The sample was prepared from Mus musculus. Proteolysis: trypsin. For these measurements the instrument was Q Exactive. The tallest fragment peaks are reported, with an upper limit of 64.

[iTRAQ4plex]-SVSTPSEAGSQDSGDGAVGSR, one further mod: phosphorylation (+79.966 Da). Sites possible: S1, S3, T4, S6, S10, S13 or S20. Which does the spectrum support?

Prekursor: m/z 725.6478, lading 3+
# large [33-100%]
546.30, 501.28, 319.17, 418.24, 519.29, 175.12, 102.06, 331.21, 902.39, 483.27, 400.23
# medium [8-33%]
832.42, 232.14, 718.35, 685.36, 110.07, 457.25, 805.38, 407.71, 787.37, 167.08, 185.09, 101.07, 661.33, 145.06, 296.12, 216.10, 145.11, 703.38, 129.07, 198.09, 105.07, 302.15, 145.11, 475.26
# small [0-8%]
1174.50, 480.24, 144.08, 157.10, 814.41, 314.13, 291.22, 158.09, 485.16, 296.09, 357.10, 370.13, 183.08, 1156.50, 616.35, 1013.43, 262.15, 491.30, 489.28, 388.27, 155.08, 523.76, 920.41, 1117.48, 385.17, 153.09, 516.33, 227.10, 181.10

The ion evidence from y9 at 805.38 and y10 at 920.41 matches a modified S10 and not a modification on S13. Fits S10, not S6: b6 at 703.38 and b7 at 832.42. The assignment to S10 agrees with b4 at 519.29, b6 at 703.38 and b7 at 832.42, while the assignment to T4 does not. Assigned site S10: [iTRAQ4plex]-SVSTPSEAGS[Phospho]QDSGDGAVGSR.

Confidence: good, 85%
Other possibilities: [iTRAQ4plex]-SVSTPSEAGSQDS[Phospho]GDGAVGSR [speculative, 10%]
Fragment ions (first sequence): y6 (546.30), b4-18 (501.28), y3 (319.17), b3 (418.24), b4 (519.29), y1 (175.12), E immonium (102.06), b2 (331.21), y10-18 (902.39), b3-18 (400.23), b7 (832.42), b1 (232.14), y8 (718.35), b6-18 (685.36), y9 (805.38), y9-18 (787.37), int. PS-18 (167.08), int. PS (185.09), Q immonium (101.07), y7 (661.33), int. SG (145.06), int. PSE-18 (296.12), b6 (703.38), int. AG (129.07), y3-17 (302.15), intact tag (145.11), y13-98 (1174.50), int. VG (157.10), b7-18 (814.41), int. PSE (314.13), y1-17 (158.09), y2 (262.15), a4 (491.30), y5 (489.28), y10 (920.41), y12-98 (1117.48), int. PSEA (385.17)